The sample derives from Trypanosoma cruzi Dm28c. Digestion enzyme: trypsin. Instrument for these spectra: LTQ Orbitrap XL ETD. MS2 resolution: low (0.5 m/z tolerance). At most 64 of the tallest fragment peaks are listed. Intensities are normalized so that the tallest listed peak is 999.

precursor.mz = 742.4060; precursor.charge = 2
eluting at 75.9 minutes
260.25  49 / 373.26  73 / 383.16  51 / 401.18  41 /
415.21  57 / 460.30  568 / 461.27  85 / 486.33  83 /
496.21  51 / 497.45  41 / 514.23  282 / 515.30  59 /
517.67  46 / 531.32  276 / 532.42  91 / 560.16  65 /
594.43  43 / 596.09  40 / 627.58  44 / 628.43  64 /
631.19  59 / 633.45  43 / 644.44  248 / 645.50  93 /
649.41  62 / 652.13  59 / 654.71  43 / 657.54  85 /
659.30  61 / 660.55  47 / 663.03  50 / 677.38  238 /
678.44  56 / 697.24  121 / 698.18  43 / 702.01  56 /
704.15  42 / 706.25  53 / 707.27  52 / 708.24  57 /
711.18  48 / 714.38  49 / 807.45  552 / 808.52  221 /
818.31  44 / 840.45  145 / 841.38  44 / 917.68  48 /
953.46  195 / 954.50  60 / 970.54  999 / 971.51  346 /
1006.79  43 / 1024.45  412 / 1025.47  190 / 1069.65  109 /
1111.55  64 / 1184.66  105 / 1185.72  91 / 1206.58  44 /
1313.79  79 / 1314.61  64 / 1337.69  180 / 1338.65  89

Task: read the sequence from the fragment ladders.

The precursor ion at m/z 742.4060 carries charge 2+, so its neutral mass is 1482.797 Da.

From the C-terminus, the y series, with water plus one proton (19.018) as its origin:
y2 260.25: +241.23 = a mass that would fit K/Q + L/I
y3 373.26: +113.01 = L/I
y4 460.30: +87.04 = S
y5 531.32: +71.02 = A
y6 644.44: +113.12 = L/I
y7 807.45: +163.01 = Y
y8 970.54: +163.09 = Y
y9 1069.65: +99.11 = V
y10 1184.66: +115.01 = D
y11 1313.79: +129.13 = E
From the end of the y ladder to the whole peptide (MH+): 170.01 = a mass that would fit A + V, or G + L/I

b series, reading in from the N-terminus, initial value a proton (1.007):
b ion 415.21: +414.20 = a stretch that the mass alone does not identify
b ion 514.23: +99.02 = V
b ion 677.38: +163.15 = Y
b ion 840.45: +163.07 = Y
b ion 953.46: +113.01 = L/I
b ion 1024.45: +70.99 = A
b ion 1111.55: +87.10 = S
b ion 1337.69: +226.14 = a mass that would fit E + P, or L/I + L/I
Remainder from the last b ion to MH+ minus water: 128.10 = K/Q

Across the two ladders, b 1337.69 to the complement of y 260.25: 113.13 = L/I

From these steps alone: (170.01 Da)EDVYYLASLL(K/Q). Read L as L or I.

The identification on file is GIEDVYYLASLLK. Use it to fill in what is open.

GI accounts for the 170.01 gap (calc. 170.106).
Total: 1482.797 Da calculated, 1482.797 Da from the precursor.

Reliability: 0.99
Interpreted peaks: 260.25 -> y2; 373.26 -> y3; 460.30 -> y4; 531.32 -> y5; 644.44 -> y6; 807.45 -> y7; 970.54 -> y8; 1069.65 -> y9; 1184.66 -> y10; 1313.79 -> y11; 657.54 -> y11^2+; 415.21 -> b4; 514.23 -> b5; 677.38 -> b6; 840.45 -> b7; 953.46 -> b8; 1024.45 -> b9; 1111.55 -> b10; 1337.69 -> b12; 496.21 -> b5-18; 659.30 -> b6-18; 1206.58 -> b11-18; 461.27 -> y4 13C; 515.30 -> b5 13C; 532.42 -> y5 13C; 645.50 -> y6 13C; 678.44 -> b6 13C; 808.52 -> y7 13C; 841.38 -> b7 13C; 954.50 -> b8 13C; 971.51 -> y8 13C; 1025.47 -> b9 13C; 1185.72 -> y10 13C; 1314.61 -> y11 13C; 1338.65 -> b12 13C